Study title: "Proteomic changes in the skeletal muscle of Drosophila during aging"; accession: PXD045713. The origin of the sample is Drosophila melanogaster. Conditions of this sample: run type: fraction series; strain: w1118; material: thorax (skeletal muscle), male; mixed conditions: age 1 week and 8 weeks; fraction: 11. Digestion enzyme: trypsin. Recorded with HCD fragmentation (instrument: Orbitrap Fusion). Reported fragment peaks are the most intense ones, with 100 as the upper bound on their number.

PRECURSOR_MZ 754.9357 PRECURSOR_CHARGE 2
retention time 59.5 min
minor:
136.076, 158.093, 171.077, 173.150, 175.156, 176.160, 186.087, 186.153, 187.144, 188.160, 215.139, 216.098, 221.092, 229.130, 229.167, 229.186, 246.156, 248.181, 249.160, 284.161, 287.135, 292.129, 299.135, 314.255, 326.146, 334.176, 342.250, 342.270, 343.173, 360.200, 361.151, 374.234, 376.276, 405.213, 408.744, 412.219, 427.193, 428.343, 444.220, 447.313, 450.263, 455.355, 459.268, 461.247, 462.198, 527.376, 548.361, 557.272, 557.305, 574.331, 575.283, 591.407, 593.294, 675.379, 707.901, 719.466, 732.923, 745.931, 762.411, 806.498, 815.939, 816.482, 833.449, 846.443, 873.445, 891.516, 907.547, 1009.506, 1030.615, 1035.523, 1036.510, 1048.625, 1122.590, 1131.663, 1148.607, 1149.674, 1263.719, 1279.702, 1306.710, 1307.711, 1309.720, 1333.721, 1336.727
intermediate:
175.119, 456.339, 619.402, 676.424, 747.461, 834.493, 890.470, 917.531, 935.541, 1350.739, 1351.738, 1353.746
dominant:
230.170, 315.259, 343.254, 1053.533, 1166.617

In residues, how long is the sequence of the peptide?
12 residues in total.

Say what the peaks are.
175.119 [y1 +R], 246.156 [y2 +A], 360.200 [y3 +N], 461.247 [y4 +T], 574.331 [y5 +L], 675.379 [y6 +T], 762.411 [y7 +S], 833.449 [y8 +A], 890.470 [y9 +G], 1053.533 [y10 +Y], 1166.617 [y11 +I], 343.254 [b1 +[TMT6plex]-I], 456.339 [b2 +I], 619.402 [b3 +Y], 676.424 [b4 +G], 747.461 [b5 +A], 834.493 [b6 +S], 935.541 [b7 +T], 1048.625 [b8 +L], 1149.674 [b9 +T], 1263.719 [b10 +N], 158.093 [y1-NH3], 229.130 [y2-NH3], 343.173 [y3-NH3], 444.220 [y4-NH3], 557.305 [y5-NH3], 873.445 [y9-NH3], 1035.523 [y10-H2O], 1036.510 [y10-NH3], 1148.607 [y11-H2O], 816.482 [b6-H2O], 917.531 [b7-H2O], 1030.615 [b8-H2O], 1131.663 [b9-H2O], 315.259 [a1], 428.343 [a2], 591.407 [a3], 719.466 [a5], 806.498 [a6], 907.547 [a7], 745.931 [precursor-H2O++], 186.087 [internal-NA], 187.144 [internal-TL-CO], 215.139 [internal-TL], 216.098 [internal-TN], 221.092 [internal-YG], 287.135 [internal-TNA], 292.129 [internal-YGA], 334.176 [internal-IYG], 405.213 [internal-IYGA], 136.076 [immonium Y], 230.170 [tag ion]

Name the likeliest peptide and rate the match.
[TMT6plex]-IIYGASTLTNAR (99%)

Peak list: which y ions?
y1, y2, y3, y4, y5, y6, y7, y8, y9, y10 and y11.

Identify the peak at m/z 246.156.
The peak at m/z 246.156 belongs to y2, i.e. the last 2 residues (AR), charge 1+.